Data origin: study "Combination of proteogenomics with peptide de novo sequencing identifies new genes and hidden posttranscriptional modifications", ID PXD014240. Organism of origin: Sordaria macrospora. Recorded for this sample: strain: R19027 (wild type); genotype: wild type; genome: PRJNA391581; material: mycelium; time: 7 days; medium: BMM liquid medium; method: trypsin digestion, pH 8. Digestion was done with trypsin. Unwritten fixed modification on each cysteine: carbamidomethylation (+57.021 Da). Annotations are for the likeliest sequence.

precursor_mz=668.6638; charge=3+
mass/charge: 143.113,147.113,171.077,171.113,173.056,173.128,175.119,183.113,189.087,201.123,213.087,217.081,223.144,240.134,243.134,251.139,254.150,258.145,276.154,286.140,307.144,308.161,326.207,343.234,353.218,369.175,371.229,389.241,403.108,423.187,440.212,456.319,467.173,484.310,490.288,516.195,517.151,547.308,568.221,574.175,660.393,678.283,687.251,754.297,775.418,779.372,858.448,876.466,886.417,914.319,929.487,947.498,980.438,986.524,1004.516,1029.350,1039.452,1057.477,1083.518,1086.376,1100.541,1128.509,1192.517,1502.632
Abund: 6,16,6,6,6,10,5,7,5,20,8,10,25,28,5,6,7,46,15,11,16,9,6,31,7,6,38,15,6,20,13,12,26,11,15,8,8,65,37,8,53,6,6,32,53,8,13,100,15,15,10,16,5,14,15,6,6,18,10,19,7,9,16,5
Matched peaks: y1 147.113, GL internal 171.113, GD internal 173.056, a2 173.128, b2-H2O 183.113, TD-CO internal 189.087, b2 201.123, TD internal 217.081, b3-H2O 240.134, LE internal 243.134, b3 258.145, y2 276.154, LGD internal 286.140, a4 343.234, b4-H2O 353.218, b4 371.229, y3 389.241, GDDD internal 403.108, a5 456.319, b5 484.310, y4 490.288, y5 547.308, y6 660.393, y7 775.418, y8-H2O 858.448, y8 876.466, b9 886.417, y9-H2O 929.487, y9 947.498, y10-H2O 986.524, y10 1004.516, b11 1057.477, b12 1128.509
Proposed sequence: LSGLLGDDDNGATDLGTLEK
Confidence: very high
Mods: none; Elemental formula: C83H138N22O35; Precursor mass error: +0.0 ppm; Intensity explained: 66%; Backbone bonds with an ion: 15 of 19; Protein: Zn(2)-C6 fungal-type domain-containing protein (SMACR_07049, A0A8S8ZYI6); Residues: 130-149; Taxon: Sordaria macrospora